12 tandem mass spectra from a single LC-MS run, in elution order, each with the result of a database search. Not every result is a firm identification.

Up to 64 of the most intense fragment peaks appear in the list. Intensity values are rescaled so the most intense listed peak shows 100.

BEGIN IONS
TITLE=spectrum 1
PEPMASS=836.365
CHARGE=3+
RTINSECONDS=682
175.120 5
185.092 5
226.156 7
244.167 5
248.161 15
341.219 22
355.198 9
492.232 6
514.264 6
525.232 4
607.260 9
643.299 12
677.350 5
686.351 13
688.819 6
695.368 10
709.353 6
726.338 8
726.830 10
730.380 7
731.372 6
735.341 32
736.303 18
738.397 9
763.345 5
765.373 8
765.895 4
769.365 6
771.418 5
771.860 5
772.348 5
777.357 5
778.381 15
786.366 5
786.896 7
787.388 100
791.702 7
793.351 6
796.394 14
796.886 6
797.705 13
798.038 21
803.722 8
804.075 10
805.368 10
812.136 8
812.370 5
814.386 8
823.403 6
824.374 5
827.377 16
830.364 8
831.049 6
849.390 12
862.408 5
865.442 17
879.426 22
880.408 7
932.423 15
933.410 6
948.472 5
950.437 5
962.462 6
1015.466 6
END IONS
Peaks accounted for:
248.161 → y2+
492.232 → y4+
607.260 → y5+
736.303 → y6+
849.390 → y7+
950.437 → y8+
514.264 → b5+
688.819 → b13++
932.423 → y8-H2O+
933.410 → y8-NH3+
830.364 → p-H2O+++
ID: KNDGVKESSESTNT[+79.9663]TIEDEDTK
Certainty: very weak, 25%
Runners-up: KNDGVKESSES[+79.9663]TNTTIEDEDTK (very weak, 20%); KNDGVKESS[+79.9663]ESTNTTIEDEDTK (very weak, 15%); KNDGVKES[+79.9663]SESTNTTIEDEDTK (very weak, 10%)
The peaks do not settle the modification site.

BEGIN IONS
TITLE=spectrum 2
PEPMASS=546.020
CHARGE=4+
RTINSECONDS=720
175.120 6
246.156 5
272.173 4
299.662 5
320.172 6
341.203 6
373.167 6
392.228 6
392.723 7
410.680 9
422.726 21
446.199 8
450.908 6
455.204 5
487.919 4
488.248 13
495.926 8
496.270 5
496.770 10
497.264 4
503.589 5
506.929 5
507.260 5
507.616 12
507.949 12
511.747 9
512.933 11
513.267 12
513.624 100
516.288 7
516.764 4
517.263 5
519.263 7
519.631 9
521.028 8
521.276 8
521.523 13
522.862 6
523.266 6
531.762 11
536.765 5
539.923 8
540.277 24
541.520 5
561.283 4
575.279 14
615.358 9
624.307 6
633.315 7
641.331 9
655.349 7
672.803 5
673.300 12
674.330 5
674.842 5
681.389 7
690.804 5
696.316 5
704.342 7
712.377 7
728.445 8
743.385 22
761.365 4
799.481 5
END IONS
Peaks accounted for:
175.120 → y1+
523.266 → y8++
743.385 → y12++
495.926 → y12+++
690.804 → b11++
392.228 → y6-H2O++
392.723 → y6-NH3++
373.167 → b3-H3PO4+
299.662 → b5-H3PO4++
521.523 → p-H3PO4++++
541.520 → p-H2O++++
ID: RM[+15.9949]S[+79.9663]PKPELTEDQKQEIR
Certainty: strong, 90%
Cleavages seen: 4 of 16

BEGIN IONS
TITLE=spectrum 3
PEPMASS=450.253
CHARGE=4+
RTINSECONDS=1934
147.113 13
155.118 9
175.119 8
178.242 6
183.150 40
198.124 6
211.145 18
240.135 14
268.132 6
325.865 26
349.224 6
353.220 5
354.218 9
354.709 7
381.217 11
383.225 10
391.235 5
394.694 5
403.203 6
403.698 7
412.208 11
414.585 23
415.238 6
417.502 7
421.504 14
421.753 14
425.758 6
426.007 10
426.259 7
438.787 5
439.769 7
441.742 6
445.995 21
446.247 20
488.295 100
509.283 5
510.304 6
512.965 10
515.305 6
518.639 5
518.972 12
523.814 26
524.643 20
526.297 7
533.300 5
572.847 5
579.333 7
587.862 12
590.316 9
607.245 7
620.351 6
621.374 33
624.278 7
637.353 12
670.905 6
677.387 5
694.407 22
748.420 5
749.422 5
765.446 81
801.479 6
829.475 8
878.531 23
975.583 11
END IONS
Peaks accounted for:
147.113 → y1+
391.235 → y3+
694.407 → y5+
765.446 → y6+
383.225 → y6++
878.531 → y7+
439.769 → y7++
975.583 → y8+
488.295 → y8++
325.865 → y8+++
523.814 → y9++
587.862 → y10++
624.278 → b5+
412.208 → b7++
677.387 → y5-NH3+
748.420 → y6-NH3+
515.305 → y9-NH3++
198.124 → b2-H3PO4+
526.297 → b5-H3PO4+
607.245 → b5-NH3+
403.203 → b7-H2O++
403.698 → b7-NH3++
425.758 → p-H3PO4++++
445.995 → p-NH3++++
183.150 → PI-CO internal
211.145 → PI internal
353.220 → APIA internal
426.007 → p-H3PO4++++ M+1
426.259 → p-H3PO4++++ M+2
446.247 → p-NH3++++ M+1
ID: KS[+79.9663]SIQKAPIAFRPFK
Certainty: moderate, 65%
Runners-up: KSS[+79.9663]IQKAPIAFRPFK (very weak, 35%)
The peaks do not settle the modification site.

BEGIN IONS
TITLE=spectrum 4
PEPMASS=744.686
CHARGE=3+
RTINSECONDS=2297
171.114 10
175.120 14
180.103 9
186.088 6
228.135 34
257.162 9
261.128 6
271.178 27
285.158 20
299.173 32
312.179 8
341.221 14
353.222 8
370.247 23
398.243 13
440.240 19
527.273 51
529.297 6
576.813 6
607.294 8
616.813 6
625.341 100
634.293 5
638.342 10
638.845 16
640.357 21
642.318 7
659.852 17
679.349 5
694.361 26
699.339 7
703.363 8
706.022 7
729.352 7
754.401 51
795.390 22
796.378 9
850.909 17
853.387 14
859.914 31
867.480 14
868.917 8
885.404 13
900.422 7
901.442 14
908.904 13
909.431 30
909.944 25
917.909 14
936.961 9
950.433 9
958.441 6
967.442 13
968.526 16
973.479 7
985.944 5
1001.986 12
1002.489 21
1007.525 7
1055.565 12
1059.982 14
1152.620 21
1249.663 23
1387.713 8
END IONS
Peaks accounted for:
175.120 → y1+
312.179 → y2+
440.240 → y4+
527.273 → y5+
640.357 → y6+
754.401 → y7+
867.480 → y8+
968.526 → y9+
1055.565 → y10+
1152.620 → y11+
576.813 → y11++
1249.663 → y12+
625.341 → y12++
853.387 → y16++
917.909 → y17++
967.442 → y18++
1059.982 → y21++
171.114 → b2+
228.135 → b3+
299.173 → b4+
398.243 → b5+
642.318 → b7+
729.352 → b8+
659.852 → y13-H3PO4++
703.363 → y14-H3PO4++
868.917 → y17-H3PO4++
908.904 → y17-H2O++
958.441 → y18-H2O++
885.404 → b10-H3PO4+
271.178 → a4+
370.247 → a5+
186.088 → GGA internal
285.158 → GGAV internal
341.221 → LNL internal
ID: LGGAVEDSSS[+79.9663]PPSTLNLSGAHR
Certainty: strong, 95%
Cleavages seen: 19 of 21

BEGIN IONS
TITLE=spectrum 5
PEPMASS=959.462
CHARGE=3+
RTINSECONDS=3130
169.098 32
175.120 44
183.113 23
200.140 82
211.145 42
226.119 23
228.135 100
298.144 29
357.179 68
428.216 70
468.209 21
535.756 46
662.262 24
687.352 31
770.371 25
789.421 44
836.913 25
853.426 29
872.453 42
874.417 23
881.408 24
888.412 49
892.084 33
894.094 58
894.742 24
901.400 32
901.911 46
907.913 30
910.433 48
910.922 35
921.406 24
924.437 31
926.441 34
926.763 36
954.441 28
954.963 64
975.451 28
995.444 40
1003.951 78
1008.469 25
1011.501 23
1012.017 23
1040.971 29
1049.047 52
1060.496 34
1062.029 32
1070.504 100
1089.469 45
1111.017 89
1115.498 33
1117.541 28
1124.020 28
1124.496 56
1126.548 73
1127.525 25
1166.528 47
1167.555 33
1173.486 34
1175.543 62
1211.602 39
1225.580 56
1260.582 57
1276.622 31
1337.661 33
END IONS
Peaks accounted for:
175.120 → y1+
789.421 → y7+
881.408 → y15++
975.451 → y17++
1003.951 → y18++
1060.496 → y19++
1111.017 → y20++
1175.543 → y21++
1260.582 → y23++
228.135 → b2+
357.179 → b3+
428.216 → b4+
872.453 → y8-H3PO4+
926.441 → y17-H3PO4++
954.963 → y18-H3PO4++
995.444 → y18-NH3++
1011.501 → y19-H3PO4++
1062.029 → y20-H3PO4++
1126.548 → y21-H3PO4++
1166.528 → y21-H2O++
1211.602 → y23-H3PO4++
853.426 → b8-NH3+
200.140 → a2+
ID: NLEAVETLGSTSTIC[+57.0215]SDKT[+79.9663]GTLTQNR
Certainty: very weak, 35%
Runners-up: NLEAVETLGSTSTIC[+57.0215]S[+79.9663]DKTGTLTQNR (very weak, 20%); NLEAVETLGSTSTIC[+57.0215]SDKTGTLT[+79.9663]QNR (very weak, 15%); NLEAVETLGSTSTIC[+57.0215]SDKTGT[+79.9663]LTQNR (very weak, 10%)
The peaks do not settle the modification site.

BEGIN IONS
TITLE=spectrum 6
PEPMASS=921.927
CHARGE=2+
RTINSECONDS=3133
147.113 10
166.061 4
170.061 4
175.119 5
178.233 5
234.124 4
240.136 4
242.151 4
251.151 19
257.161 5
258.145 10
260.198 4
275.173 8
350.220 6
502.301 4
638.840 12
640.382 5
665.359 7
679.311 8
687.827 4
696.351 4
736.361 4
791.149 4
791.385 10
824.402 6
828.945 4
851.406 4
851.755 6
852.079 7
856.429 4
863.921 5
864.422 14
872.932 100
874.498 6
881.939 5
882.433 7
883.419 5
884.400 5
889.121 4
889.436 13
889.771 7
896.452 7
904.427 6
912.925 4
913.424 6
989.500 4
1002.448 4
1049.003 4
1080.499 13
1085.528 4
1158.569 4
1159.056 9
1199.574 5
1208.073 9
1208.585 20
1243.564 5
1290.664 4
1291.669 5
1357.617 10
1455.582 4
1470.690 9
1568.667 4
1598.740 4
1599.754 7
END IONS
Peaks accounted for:
147.113 → y1+
275.173 → y2+
502.301 → y4+
665.359 → y5+
687.827 → y11++
896.452 → b8+
1455.582 → b12+
1568.667 → b13+
257.161 → y2-H2O+
258.145 → y2-NH3+
638.840 → y11-H3PO4++
696.351 → y12-H3PO4++
1080.499 → b10-H3PO4+
1243.564 → b11-H3PO4+
1357.617 → b12-H3PO4+
679.311 → b12-H3PO4++
1470.690 → b13-H3PO4+
1598.740 → b14-H3PO4+
872.932 → p-H3PO4++
912.925 → p-H2O++
242.151 → IQ internal
913.424 → p-H2O++ M+1
1599.754 → b14-H3PO4+ M+1
ID: [-17.0265]-QLEDGRTLS[+79.9663]DYNIQK
Certainty: strong, 95%
Cleavages seen: 7 of 14

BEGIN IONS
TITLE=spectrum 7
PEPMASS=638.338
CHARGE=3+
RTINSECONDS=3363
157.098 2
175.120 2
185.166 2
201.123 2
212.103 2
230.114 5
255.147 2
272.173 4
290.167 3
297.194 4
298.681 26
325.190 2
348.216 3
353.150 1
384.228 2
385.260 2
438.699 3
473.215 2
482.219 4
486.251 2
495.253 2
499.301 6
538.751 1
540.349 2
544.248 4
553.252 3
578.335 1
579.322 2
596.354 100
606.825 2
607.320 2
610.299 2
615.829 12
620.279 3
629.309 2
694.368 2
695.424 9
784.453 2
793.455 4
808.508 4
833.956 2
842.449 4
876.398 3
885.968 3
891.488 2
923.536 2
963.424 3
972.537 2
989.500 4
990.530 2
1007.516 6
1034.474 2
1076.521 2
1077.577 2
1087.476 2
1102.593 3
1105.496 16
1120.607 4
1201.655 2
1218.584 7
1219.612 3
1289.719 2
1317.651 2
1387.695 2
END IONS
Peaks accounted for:
175.120 → y1+
272.173 → y2+
385.260 → y3+
499.301 → y4+
596.354 → y5+
298.681 → y5++
695.424 → y6+
348.216 → y6++
808.508 → y7+
923.536 → y8+
1387.695 → y12+
842.449 → y15++
885.968 → y16++
230.114 → b3+
1105.496 → b11+
553.252 → b11++
1218.584 → b12+
1317.651 → b13+
255.147 → y2-NH3+
290.167 → y5-NH3++
1289.719 → y12-H3PO4+
793.455 → y15-H3PO4++
212.103 → b3-H2O+
1007.516 → b11-H3PO4+
544.248 → b11-H2O++
1120.607 → b12-H3PO4+
297.194 → PAK internal
325.190 → PNL internal
384.228 → SPAK internal
ID: AASPAKPSS[+79.9663]LDLVPNLPR
Certainty: weak, 60%
Runners-up: AASPAKPS[+79.9663]SLDLVPNLPR (weak, 40%)
The peaks do not settle the modification site.

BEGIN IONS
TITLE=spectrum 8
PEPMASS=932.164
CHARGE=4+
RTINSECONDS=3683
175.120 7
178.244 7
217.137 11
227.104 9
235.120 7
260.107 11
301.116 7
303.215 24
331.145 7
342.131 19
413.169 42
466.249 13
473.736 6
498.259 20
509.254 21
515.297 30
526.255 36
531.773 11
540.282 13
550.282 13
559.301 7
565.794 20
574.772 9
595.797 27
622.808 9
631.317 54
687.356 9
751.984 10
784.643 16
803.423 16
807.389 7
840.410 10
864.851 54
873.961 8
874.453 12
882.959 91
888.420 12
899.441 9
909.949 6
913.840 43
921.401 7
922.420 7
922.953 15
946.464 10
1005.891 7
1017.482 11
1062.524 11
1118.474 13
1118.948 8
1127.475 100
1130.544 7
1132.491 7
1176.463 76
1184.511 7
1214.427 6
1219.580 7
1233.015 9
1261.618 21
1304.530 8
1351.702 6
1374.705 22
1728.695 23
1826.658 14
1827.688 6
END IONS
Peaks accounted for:
175.120 → y1+
303.215 → y2+
515.297 → y4+
888.420 → y7+
1132.491 → y9+
1304.530 → y11+
1826.658 → y15+
913.840 → y15++
1005.891 → y17++
1176.463 → y20++
784.643 → y20+++
1233.015 → y21++
550.282 → b5+
803.423 → b8+
466.249 → b9++
1062.524 → b10+
531.773 → b10++
595.797 → b11++
1261.618 → b12+
631.317 → b12++
1374.705 → b13+
1184.511 → b32+++
498.259 → y4-NH3+
1728.695 → y15-H3PO4+
864.851 → y15-H3PO4++
921.401 → y16-H3PO4++
1118.948 → y19-H2O++
1127.475 → y20-H3PO4++
622.808 → b12-NH3++
217.137 → a2+
227.104 → PE internal
235.120 → PH internal
260.107 → QM internal
331.145 → MQA internal
342.131 → PED internal
413.169 → PEDA internal
526.255 → PEDAI internal
559.301 → PHAPGV internal
ID: MLPHAPGVQMQAIPEDAIPEES[+79.9663]GDEDEEDPDKR
Certainty: very strong, 99%
Cleavages seen: 15 of 32

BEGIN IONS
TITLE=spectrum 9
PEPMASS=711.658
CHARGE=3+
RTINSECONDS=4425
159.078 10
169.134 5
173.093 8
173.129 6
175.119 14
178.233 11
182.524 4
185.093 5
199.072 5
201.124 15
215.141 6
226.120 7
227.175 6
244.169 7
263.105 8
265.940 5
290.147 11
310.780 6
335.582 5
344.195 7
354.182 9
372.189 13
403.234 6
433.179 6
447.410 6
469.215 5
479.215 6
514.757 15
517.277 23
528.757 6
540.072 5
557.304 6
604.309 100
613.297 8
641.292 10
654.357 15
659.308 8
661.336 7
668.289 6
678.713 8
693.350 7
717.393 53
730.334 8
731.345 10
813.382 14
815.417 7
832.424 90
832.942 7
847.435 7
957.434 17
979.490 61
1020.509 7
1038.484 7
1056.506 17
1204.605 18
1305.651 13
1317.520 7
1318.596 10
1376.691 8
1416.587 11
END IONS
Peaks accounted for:
175.119 → y1+
290.147 → y2+
403.234 → y3+
517.277 → y4+
604.309 → y5+
717.393 → y6+
832.424 → y7+
979.490 → y8+
1038.484 → y20++
159.078 → b2+
372.189 → b5+
659.308 → b8+
730.334 → b9+
1416.587 → b15+
1204.605 → y11-H3PO4+
1305.651 → y12-H3PO4+
1376.691 → y13-H3PO4+
354.182 → b5-H2O+
469.215 → b6-H2O+
641.292 → b8-H2O+
813.382 → b10-H2O+
957.434 → b12-H3PO4+
1056.506 → b13-H3PO4+
1318.596 → b15-H3PO4+
344.195 → a5+
173.093 → TA internal
173.129 → IS-CO internal
201.124 → IS internal
263.105 → FD internal
ID: GTGGVDTAATGS[+79.9663]VFDISNLDR
Certainty: strong, 90%
Runners-up: GTGGVDTAAT[+79.9663]GSVFDISNLDR (very weak, 10%)
The peaks do not settle the modification site.
Cleavages seen: 13 of 20

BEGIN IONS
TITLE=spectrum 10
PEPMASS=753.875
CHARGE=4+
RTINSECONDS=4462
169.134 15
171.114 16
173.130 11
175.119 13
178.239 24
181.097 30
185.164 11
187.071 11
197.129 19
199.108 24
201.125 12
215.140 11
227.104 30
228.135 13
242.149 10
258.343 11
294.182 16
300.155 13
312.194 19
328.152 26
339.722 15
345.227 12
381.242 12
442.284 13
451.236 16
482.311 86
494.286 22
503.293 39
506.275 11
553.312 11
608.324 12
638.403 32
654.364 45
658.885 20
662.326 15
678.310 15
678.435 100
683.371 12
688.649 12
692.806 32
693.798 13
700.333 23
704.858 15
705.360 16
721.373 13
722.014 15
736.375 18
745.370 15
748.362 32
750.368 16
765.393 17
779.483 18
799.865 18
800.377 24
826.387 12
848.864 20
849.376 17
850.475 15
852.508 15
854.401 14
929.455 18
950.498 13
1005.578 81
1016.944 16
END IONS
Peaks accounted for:
175.119 → y1+
482.311 → y4+
678.435 → y6+
339.722 → y6++
779.483 → y7+
1005.578 → y9+
503.293 → y9++
658.885 → y12++
187.071 → b2+
300.155 → b3+
848.864 → b15++
381.242 → y7-H2O++
494.286 → y9-H2O++
692.806 → b13-H3PO4++
799.865 → b15-H3PO4++
294.182 → PVP internal
312.194 → LTP internal
328.152 → PET internal
ID: DAIQKQAS[+79.9663]EDSNDLTPTLPETPVPLPR
Certainty: weak, 55%
Runners-up: DAIQKQASEDS[+79.9663]NDLTPTLPETPVPLPR (very weak, 30%)
The peaks do not settle the modification site.

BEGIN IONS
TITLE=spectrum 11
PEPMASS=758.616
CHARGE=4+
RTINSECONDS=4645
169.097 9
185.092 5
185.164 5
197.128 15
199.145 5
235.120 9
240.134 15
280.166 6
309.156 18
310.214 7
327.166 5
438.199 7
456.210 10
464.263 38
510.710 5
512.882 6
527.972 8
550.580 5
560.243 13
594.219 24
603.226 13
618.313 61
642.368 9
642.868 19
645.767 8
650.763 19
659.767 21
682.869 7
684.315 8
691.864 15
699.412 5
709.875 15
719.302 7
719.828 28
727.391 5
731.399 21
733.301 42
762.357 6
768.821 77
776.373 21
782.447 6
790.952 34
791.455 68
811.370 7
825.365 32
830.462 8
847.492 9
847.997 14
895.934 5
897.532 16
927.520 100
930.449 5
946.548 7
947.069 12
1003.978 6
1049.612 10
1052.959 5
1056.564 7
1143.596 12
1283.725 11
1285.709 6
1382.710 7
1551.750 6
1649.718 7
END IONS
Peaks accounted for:
618.313 → y6+
731.399 → y7+
830.462 → y8+
927.520 → y9+
464.263 → y9++
1056.564 → y10+
1143.596 → y11+
691.864 → y14++
603.226 → b10++
659.767 → b11++
733.301 → b12++
768.821 → b13++
512.882 → b13+++
1649.718 → b14+
825.365 → b14++
550.580 → b14+++
1052.959 → b19++
594.219 → b10-H2O++
650.763 → b11-H2O++
684.315 → b12-H3PO4++
719.828 → b13-H3PO4++
1551.750 → b14-H3PO4+
776.373 → b14-H3PO4++
895.934 → b17-H3PO4++
1003.978 → b19-H3PO4++
169.097 → PA internal
185.092 → PS internal
197.128 → PV internal
240.134 → PAA internal
310.214 → PVI internal
327.166 → PAAS internal
456.210 → PAASE internal
ID: RRGS[+79.9663]GS[+79.9663]VDETLFALPAASEPVIPSSAEK
Certainty: moderate, 65%
Runners-up: RRGS[+79.9663]GSVDET[+79.9663]LFALPAASEPVIPSSAEK (very weak, 10%); RRGSGS[+79.9663]VDET[+79.9663]LFALPAASEPVIPSSAEK (very weak, 10%)
The peaks do not settle the modification site.

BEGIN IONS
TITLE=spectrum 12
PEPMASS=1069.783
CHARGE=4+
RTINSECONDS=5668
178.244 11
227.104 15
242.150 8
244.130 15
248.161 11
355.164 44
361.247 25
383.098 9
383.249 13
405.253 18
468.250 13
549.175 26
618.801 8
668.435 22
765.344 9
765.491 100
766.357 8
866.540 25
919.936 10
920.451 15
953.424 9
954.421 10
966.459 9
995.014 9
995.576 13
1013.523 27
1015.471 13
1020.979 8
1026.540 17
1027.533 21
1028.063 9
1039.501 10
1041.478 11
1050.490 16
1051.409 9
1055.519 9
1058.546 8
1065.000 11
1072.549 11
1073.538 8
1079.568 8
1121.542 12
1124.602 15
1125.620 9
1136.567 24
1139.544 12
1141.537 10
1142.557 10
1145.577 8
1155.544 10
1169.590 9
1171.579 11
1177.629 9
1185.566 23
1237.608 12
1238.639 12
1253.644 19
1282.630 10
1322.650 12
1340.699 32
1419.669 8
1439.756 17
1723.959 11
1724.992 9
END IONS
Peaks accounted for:
248.161 → y2+
361.247 → y3+
668.435 → y6+
765.491 → y7+
383.249 → y7++
866.540 → y8+
995.576 → y9+
1124.602 → y10+
1253.644 → y11+
1340.699 → y12+
1439.756 → y13+
383.098 → b3+
1051.409 → b9+
1065.000 → b19++
1121.542 → b20++
1185.566 → b21++
549.175 → b5-H3PO4+
953.424 → b9-H3PO4+
966.459 → b18-H3PO4++
1072.549 → b20-H3PO4++
1136.567 → b21-H3PO4++
227.104 → PE internal
242.150 → LQ internal
355.164 → QPE internal
405.253 → PPPL internal
468.250 → LQPE internal
954.421 → b9-H3PO4+ M+1
ID: SQS[+79.9663]PS[+79.9663]PPPLPEDLEKAPVVLQPEQIVSEEETPPPLLTK
Certainty: weak, 60%
Runners-up: S[+79.9663]QSPS[+79.9663]PPPLPEDLEKAPVVLQPEQIVSEEETPPPLLTK (very weak, 25%)
The peaks do not settle the modification site.

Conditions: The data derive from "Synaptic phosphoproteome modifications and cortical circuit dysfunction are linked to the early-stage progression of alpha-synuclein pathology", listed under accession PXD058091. The sample comes from Mus musculus. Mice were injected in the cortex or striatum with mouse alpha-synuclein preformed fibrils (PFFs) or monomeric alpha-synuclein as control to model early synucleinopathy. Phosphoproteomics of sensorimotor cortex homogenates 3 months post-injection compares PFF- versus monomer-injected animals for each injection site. Experimental condition: strain: C57; material: sensorimotor cortex homogenate; treatment: alpha-synuclein preformed fibrils; time: 3 months post-injection; extract: phosphopeptide enrichment (PolyMAC). The peptides come from proteins digested with trypsin. Fragmentation was carried out by HCD, with Orbitrap Fusion Lumos as the instrument.